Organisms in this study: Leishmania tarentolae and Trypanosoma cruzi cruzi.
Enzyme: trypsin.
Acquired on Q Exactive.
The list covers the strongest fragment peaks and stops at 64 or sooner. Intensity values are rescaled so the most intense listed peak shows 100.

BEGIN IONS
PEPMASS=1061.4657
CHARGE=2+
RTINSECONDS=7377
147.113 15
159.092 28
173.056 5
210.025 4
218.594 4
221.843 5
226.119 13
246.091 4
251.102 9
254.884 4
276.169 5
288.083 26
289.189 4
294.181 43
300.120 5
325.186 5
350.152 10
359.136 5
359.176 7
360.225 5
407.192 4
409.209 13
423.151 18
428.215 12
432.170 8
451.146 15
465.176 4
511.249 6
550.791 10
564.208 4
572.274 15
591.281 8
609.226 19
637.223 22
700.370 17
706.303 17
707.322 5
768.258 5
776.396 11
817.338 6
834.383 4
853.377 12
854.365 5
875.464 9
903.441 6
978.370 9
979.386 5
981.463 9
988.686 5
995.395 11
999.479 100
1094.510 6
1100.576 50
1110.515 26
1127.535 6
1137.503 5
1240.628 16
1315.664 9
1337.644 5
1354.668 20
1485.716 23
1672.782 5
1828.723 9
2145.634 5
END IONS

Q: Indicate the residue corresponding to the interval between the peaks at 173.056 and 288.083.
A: A difference of 115.027 is observed; it matches aspartate (D), residue mass 115.027.

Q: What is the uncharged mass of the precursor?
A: Evaluating 2 × (m/z − 1.00728) gives 2120.917 Da.

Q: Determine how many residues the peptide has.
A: Number of residues: 17.

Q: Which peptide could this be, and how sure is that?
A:
- GDDYWMNLQPSDKYDFK, 0.99

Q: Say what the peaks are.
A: 147.11 (y1), 294.18 (y2), 409.21 (y3), 572.27 (y4), 700.37 (y5), 999.48 (y8), 1127.54 (y9), 1240.63 (y10), 1354.67 (y11), 1485.72 (y12), 173.06 (b2), 288.08 (b3), 451.15 (b4), 637.22 (b5), 768.26 (b6), 995.40 (b8), 1828.72 (b15), 276.17 (y2-18), 981.46 (y8-18), 1110.52 (y9-17), 1337.64 (y11-17), 978.37 (b8-17), 423.15 (a4), 609.23 (a5), 226.12 (int. QP), 246.09 (int. MN), 300.12 (int. PSD), 350.15 (int. YW), 359.18 (int. MNL), 407.19 (int. DKY), 428.22 (int. PSDK), 432.17 (int. WMN), 465.18 (int. DYW), 591.28 (int. PSDKY), 706.30 (int. PSDKYD), 159.09 (imm. W)

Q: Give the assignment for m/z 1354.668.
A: What appears at m/z 1354.668 is y11, namely the last 11 residues (NLQPSDKYDFK), charge 1+.